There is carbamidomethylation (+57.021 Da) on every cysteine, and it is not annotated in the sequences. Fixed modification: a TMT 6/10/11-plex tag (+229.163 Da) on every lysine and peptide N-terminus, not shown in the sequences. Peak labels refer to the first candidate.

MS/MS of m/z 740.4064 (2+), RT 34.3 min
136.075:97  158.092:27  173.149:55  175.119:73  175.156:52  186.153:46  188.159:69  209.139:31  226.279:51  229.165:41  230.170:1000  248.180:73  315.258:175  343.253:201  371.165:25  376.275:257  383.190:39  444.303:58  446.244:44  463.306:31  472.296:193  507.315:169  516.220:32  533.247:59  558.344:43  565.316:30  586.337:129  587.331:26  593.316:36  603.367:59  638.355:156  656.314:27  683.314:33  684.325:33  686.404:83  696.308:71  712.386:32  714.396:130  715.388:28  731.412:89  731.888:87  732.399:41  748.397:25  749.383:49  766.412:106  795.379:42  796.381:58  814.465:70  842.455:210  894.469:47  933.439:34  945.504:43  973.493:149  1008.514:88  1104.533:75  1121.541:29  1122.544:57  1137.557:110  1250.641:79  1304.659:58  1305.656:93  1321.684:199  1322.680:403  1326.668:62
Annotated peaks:
230.17: whole tag
315.26: a1+
343.25: b1+
371.17: internal NQQ
376.28: y1+
444.30: a2+
472.30: b2+
507.32: y2+
558.34: a3+
586.34: b3+
638.36: y3+
686.40: a4+
714.40: b4+
731.89: precursor-NH3++
749.38: y4-NH3+
766.41: y4+
814.47: a5+
842.46: b5+
894.47: y5+
945.50: a6+
973.49: b6+
1008.51: y6+
1104.53: b7+
1137.56: y7+
Rank 1: LENQQMMK
Probability correct: 0.99
Mods: only the fixed ones
Formula: C57[13C]8H112N14[15N]2O18S2
Calculated monoisotopic mass: 1478.7991 Da
Matched intensity: 60%
Cleavages seen: 7 of 7
Protein: Kinesin-like protein KIF3B (KIF3B, O15066)
Protein's organism: Homo sapiens

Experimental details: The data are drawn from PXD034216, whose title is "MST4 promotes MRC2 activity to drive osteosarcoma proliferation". The specimen is from Homo sapiens. The sample: strain: SaOS-2; material: osteosarcoma cells; tmt mix: MST4 overexpression and empty vector control, three replicates each. Protease: trypsin. Tandem mass spectra were obtained on Orbitrap Fusion by means of HCD fragmentation.